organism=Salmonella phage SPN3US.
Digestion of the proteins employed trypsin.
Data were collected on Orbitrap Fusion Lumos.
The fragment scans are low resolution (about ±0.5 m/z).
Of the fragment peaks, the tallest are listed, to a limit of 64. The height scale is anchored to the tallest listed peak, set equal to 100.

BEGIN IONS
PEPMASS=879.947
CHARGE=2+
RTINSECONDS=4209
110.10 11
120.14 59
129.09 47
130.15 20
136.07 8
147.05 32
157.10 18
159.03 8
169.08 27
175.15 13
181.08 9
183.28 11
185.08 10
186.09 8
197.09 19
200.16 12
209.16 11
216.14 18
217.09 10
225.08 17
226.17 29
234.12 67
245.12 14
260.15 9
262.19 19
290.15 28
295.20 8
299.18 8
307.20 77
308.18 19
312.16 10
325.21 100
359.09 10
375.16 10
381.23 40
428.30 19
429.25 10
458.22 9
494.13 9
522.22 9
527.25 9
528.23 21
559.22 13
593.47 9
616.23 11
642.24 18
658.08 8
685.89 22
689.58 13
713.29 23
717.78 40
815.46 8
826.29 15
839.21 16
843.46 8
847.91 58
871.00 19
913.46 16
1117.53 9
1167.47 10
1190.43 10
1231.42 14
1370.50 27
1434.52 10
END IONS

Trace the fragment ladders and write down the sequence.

The precursor m/z of 879.947 at charge 2+ translates to a neutral mass of 1757.879 Da.

Starting from water plus a proton (19.018), the y series reads from the C-terminus:
y1 147.05: +128.03 = K/Q
y2 234.12: +87.07 = S
y3 381.23: +147.11 = F
y4 528.23: +147.00 = F
y5 642.24: +114.01 = N
y6 713.29: +71.05 = A
y7 826.29: +113.00 = L/I
y8 913.46: +87.17 = S
y10 1190.43: +276.97 = a gap that may be N + Y (this step gives no order)
y12 1434.52: +244.09 = a gap that may be D + E, or F + P, or L/I + M, or M(+15.99) + P (this step gives no order)
Delta (MH+ - last y): 324.37 = a gap of unknown composition

Start at 1.007 (a proton) and follow the b series from the N-terminus:
b2 226.17: +225.16 = a gap that may be K/Q + P (this step gives no order)
b3 325.21: +99.04 = V
b(n) 1117.53: +792.32 = a gap of unknown composition

From these steps alone: [225.16 Da]V[244.09 Da][276.97 Da]SLANFFS(K/Q). L stands for leucine or isoleucine, which have the same mass.

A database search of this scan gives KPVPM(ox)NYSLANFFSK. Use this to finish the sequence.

225.16: KP, 225.148 by calculation
244.09: PM(ox), 244.088 by calculation
276.97: NY, 277.106 by calculation
The peptide's calculated mass is 1757.881 Da.

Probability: 99%
Peak identities: b3 325.21; b3-H2O 307.20; y2 234.12; immonium F 120.14; y1-H2O 129.09; y12^2+ 717.78; y3 381.23; y1 147.05; b2 226.17; y6 713.29; y4 528.23; p-H2O^2+ 871.00; y5 642.24; y2-H2O 216.14; y8 913.46; y7 826.29; b10^2+ 559.22; b11^2+ 616.23; b2-NH3 209.16; y12 1434.52; y10 1190.43; b10 1117.53; immonium Y 136.07